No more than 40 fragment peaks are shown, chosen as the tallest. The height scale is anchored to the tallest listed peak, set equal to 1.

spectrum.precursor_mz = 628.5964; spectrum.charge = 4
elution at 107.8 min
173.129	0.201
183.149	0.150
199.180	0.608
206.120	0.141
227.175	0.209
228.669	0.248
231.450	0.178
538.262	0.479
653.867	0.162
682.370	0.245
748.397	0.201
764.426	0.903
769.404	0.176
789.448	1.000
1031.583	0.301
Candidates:
- LIVTHEAPISSGFGAEIASTVQKR (prob. 90%)
Theoretical neutral mass: 2510.3493 Da
Error: +2.9 ppm
Backbone bonds with an ion: 7 of 23
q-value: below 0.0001
Precursor neutral mass: 2510.356 Da
Order taken from the database: V3-A7, P8-I9, F13-A15, E16-I17, A18-R24
Annotated peaks:
- a2, 199.180
- b2, 227.175
- y12^2, 653.867
- y13^2, 682.370
- b7, 764.426
- y15^2, 769.404
- y7, 789.448
- y9, 1031.583

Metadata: The biological material was derived from Caenorhabditis elegans. Sample details: material: whole animals, neuronal proteins labelled by TurboID; genotype: pan-neuronal pkc-1(A160E) gain of function; pan-neuronal TurboID; time: young adult; extract: streptavidin-enriched proteins, total peptides. The sample was digested using trypsin. MS instrument: Q Exactive HF | fragmentation: HCD.